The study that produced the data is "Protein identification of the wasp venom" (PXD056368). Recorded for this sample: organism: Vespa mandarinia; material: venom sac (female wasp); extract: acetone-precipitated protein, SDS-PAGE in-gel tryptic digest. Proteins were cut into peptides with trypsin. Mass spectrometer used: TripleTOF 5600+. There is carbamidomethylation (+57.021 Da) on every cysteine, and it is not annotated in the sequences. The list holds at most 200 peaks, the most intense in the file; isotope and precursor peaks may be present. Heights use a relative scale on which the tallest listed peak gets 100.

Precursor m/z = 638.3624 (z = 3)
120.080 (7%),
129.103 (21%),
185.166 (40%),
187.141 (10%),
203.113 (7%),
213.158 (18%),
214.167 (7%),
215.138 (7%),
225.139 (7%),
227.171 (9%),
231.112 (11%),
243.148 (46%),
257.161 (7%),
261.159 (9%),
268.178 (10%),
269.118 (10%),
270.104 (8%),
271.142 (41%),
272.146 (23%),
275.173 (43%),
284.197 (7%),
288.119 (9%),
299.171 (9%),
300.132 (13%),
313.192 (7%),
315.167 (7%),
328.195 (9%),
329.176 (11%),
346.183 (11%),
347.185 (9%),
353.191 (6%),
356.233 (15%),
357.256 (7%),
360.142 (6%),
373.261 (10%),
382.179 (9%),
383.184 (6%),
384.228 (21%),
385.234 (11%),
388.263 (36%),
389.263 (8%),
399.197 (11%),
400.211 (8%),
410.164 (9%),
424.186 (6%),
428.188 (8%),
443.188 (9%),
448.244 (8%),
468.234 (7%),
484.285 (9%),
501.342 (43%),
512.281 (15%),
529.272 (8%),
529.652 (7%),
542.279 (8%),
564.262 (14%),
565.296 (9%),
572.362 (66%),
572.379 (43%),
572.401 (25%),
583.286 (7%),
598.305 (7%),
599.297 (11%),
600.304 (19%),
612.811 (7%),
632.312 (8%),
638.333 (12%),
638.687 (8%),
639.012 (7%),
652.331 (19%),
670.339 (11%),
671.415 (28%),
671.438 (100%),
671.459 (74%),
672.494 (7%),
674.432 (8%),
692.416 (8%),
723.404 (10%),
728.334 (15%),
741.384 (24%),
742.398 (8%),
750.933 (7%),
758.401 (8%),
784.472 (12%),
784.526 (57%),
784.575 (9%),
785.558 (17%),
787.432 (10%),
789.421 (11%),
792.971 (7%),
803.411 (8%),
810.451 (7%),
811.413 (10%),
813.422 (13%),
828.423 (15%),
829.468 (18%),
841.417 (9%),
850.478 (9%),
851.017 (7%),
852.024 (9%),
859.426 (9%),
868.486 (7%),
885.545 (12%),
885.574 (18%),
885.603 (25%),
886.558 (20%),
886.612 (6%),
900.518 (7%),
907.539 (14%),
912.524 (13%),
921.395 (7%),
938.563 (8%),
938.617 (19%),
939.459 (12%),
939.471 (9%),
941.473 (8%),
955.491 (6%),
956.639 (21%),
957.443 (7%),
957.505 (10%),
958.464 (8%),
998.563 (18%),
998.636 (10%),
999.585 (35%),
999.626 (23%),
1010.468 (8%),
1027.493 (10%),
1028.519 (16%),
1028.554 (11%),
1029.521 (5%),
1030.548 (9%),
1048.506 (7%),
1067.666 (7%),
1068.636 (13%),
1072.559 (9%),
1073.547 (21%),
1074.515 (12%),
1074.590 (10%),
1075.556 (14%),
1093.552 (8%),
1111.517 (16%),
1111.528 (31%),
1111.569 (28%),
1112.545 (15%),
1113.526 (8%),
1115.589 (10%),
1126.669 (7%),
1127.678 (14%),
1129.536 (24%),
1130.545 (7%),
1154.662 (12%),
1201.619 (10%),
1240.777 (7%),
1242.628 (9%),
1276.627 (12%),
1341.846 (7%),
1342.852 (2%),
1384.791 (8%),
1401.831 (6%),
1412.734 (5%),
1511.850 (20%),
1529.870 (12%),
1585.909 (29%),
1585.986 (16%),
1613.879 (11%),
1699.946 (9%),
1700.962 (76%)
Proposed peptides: {"GGGVIQGTASEATLVALLGAK": 0.99}
Modified residues: none
Matched intensity: 32%
Bonds covered: 12 of 20
Observed mass: 1912.065 Da
Peaks accounted for:
129.103 y1-H2O
243.148 a4
257.161 y3-H2O
271.142 b4
275.173 y3
284.197 internal LVA
288.119 internal ASE
299.171 internal IQG
384.228 b5
385.234 b5 isotope
484.285 a6
501.342 y5
512.281 b6
572.379 y6
652.331 b8-H2O
670.339 b8
671.438 y7
741.384 b9
784.526 y8
828.423 b10
885.574 y9
938.617 y10-H2O
939.459 b11-H2O
1028.519 b12
1029.521 b12 isotope
1067.666 y11-H2O
1068.636 y11-NH3
1111.528 b13-H2O
1129.536 b13
1130.545 b13 isotope
1154.662 y12-H2O
1242.628 b14
1384.791 y15-NH3
1412.734 b16
1511.850 y16-H2O
1529.870 y16